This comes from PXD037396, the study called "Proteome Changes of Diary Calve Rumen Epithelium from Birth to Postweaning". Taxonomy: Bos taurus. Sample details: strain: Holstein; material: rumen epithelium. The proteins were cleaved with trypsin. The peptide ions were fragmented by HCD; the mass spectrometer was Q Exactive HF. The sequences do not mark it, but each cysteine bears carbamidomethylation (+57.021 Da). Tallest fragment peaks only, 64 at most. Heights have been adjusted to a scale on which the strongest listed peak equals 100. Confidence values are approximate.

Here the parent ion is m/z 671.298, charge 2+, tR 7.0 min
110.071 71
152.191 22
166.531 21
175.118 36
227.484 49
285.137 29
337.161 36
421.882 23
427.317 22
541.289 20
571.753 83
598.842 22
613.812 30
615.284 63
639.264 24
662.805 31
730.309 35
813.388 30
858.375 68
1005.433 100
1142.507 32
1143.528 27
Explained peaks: 175.118 = y1; 615.284 = y5; 730.309 = y6; 858.375 = y7; 1005.433 = y8; 1142.507 = y9; 571.753 = y9^2; 337.161 = b3; 110.071 = imm. H
Candidate: AQHFQDHESSR
How sure: 99%
Modifications: none; Formula: C55H80N20O20; Monoisotopic mass: 1340.5858 Da; Intensity explained: 60%; Backbone bonds with an ion: 6 of 10; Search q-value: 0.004; Source protein: Propionyl-CoA carboxylase alpha chain, mitochondrial (PCCA, A0A3Q1LYL5); Protein positions: 540-550; Precursor neutral mass: 1340.581 Da